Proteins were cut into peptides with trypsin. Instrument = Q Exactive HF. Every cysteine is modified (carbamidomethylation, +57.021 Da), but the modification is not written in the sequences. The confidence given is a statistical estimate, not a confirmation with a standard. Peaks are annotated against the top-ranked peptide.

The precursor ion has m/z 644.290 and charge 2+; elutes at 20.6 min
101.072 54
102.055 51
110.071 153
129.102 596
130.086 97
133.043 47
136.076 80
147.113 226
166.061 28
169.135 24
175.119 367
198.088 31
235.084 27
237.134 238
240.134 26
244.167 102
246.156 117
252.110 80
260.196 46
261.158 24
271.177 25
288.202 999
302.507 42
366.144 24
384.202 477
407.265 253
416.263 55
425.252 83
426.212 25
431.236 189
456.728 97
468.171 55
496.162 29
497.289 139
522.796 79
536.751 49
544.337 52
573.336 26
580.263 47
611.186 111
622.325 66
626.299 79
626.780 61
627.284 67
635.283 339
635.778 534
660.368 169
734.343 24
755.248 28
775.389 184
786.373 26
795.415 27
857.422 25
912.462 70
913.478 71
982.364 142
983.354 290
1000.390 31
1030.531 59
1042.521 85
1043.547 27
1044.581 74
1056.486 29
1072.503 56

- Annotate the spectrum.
  y1 175.119; y2 288.202; y5 573.336; y6 660.368; y7 775.389; y8 912.462; y8++ 456.728; y9 1072.503; y9++ 536.751; y10++ 580.263; b9 1000.390; y2-NH3 271.177; b2-H2O 198.088; b4-NH3 496.162; b5-NH3 611.186; b7-NH3 755.248; b9-H2O 982.364; b9-NH3 983.354; a1 101.072; p-H2O++ 635.283; p-NH3++ 635.778; imm. H 110.071; imm. C(cam) 133.043

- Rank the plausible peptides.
  QSCHDSGIDIR
How sure: confident

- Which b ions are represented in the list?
  b9.

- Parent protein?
  Oxidation resistance protein 1 (A0A7M7M1R0), residues 673 to 683 (not unique: other genes encoding it, 12).